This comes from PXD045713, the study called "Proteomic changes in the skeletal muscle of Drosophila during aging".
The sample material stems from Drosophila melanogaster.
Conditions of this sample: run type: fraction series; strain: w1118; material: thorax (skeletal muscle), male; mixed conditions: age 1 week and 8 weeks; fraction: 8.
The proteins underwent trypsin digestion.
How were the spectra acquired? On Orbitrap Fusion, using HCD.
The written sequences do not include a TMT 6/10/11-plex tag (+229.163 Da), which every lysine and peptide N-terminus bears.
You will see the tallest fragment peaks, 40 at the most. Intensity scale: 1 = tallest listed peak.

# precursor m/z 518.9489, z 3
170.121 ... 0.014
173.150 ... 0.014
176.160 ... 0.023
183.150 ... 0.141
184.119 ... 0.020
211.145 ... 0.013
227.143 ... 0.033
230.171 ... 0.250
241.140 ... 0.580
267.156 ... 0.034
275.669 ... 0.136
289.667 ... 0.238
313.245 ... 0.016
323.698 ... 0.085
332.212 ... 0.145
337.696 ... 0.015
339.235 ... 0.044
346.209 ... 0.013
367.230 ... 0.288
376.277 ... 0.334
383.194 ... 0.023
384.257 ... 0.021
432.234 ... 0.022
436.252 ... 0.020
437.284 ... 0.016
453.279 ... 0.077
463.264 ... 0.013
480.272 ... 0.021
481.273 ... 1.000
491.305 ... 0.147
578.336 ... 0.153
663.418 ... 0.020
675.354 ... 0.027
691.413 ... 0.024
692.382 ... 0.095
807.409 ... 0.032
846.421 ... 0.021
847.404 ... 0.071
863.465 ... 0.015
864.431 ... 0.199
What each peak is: internal PI-CO 183.15, b1++ 184.12, internal PI 211.15, intact tag 230.17, b2++ 241.14, b3++ 289.67, b4-NH3++ 337.70, a1+ 339.24, b4++ 346.21, b1+ 367.23, y1+ 376.28, internal PIGD 383.19, b6++ 432.23, a2+ 453.28, b2-H2O+ 463.26, b2+ 481.27, y2+ 491.31, a4+ 663.42, y4-NH3+ 675.35, b4+ 691.41, y4+ 692.38, y5+ 807.41, y6-NH3+ 847.40, b6+ 863.47, y6+ 864.43
Possible sequences:
  HNPIGDNSDK, secure
Mods: only the fixed ones
Precursor mass error: +2.9 ppm
Source protein: Transferrin 2 (Tsf2, Q9VTZ5)
Location: 199-208
Taxon: Drosophila melanogaster
Observed mass: 1553.825 Da
Residues whose order the peaks leave open: N7-S8